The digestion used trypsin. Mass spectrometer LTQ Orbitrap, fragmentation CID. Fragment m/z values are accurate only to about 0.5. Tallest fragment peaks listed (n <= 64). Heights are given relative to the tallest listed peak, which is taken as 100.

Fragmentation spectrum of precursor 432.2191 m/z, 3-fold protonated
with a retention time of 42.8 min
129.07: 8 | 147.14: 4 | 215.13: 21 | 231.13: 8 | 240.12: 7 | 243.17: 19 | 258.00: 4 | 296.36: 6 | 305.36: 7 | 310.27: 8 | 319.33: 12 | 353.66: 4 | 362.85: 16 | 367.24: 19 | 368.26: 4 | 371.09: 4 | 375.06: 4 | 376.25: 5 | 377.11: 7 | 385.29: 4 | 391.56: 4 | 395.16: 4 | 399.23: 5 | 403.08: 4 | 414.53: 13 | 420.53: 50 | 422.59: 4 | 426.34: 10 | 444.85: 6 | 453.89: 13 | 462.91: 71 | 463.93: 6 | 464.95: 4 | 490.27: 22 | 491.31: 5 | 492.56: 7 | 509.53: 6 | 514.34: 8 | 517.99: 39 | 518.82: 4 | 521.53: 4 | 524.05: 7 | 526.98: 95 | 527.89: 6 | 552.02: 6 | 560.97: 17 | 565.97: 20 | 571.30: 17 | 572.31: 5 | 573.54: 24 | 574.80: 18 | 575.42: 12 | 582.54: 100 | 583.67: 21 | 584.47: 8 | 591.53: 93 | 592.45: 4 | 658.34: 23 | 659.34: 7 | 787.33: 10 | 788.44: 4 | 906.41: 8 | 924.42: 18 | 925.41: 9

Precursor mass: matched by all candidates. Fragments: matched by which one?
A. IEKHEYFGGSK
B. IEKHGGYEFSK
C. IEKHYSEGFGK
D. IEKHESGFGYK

Best fit: D
Number of matched b and y ions: 11 for A, 9 for B, 9 for C and 19 for D.

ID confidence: firm
Annotated peaks: y1-H2O 129.07, y1 147.14, a2 215.13, b2 243.17, b5++ 319.33, b6++ 362.85, y3 367.24, y3 M+1 368.26, prec-H2O+++ 426.34, y8-H2O++ 453.89, y8++ 462.91, b4-H2O 490.27, y4 514.34, y9-H2O++ 517.99, y9++ 526.98, b10-H2O++ 565.97, y5 571.30, y5 M+1 572.31, b10++ 574.80, y10-H2O++ 582.54, y10++ 591.53, y6 658.34, y6 M+1 659.34, y7 787.33, y7 M+1 788.44, y8-H2O 906.41, y8 924.42, y8 M+1 925.41